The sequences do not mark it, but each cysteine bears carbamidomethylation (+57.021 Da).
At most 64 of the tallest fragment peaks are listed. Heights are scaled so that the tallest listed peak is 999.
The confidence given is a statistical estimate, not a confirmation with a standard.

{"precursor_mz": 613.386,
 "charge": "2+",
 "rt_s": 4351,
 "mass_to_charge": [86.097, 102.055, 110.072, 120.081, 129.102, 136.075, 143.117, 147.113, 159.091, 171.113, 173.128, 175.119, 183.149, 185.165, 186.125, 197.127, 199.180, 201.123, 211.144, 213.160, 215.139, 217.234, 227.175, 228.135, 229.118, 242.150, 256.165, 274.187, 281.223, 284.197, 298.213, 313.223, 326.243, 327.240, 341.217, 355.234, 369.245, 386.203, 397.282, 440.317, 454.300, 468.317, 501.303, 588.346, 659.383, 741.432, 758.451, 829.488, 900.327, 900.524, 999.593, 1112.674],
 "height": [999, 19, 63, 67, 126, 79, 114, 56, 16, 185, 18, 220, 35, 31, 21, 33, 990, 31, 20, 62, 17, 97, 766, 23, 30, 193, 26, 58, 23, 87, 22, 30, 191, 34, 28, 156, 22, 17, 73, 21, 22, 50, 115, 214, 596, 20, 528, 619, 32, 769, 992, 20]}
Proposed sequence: IIVAAVASNLVR (0.99)
Chemical formula: C55H100N16O15
Calculated monoisotopic mass: 1224.7554 Da
Intensity explained: 88%
Bonds covered: 9 of 11
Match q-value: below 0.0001
From protein: Ribonuclease J (rnj, A0AAX1K353)
Residues: 223-234
Species: Streptococcus mutans
Measured neutral mass: 1224.757 Da
Matched peaks: 86.097: imm(L/I); 999.593: y10+; 199.180: a2+; 900.524: y9+; 227.175: b2+; 829.488: y8+; 659.383: y6+; 758.451: y7+; 175.119: y1+; 588.346: y5+; 242.150: internal-VAA; 326.243: b3+; 171.113: internal-VA; 355.234: internal-IVAA; 143.117: internal-VA-CO; 284.197: internal-IVA; 397.282: b4+; 213.160: internal-IV; 274.187: y2+; 468.317: b5+; 185.165: internal-IV-CO; 341.217: internal-VAAV; 228.135: internal-NL; 1112.674: y11+; 386.203: internal-ASNL

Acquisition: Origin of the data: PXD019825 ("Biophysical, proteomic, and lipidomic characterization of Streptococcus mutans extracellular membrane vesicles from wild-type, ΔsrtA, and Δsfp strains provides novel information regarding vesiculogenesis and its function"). Organism: Streptococcus mutans serotype C. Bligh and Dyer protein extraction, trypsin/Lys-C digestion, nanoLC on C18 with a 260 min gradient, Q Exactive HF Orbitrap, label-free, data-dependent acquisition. Enzyme used for proteolysis: trypsin. These spectra were measured on Q Exactive HF.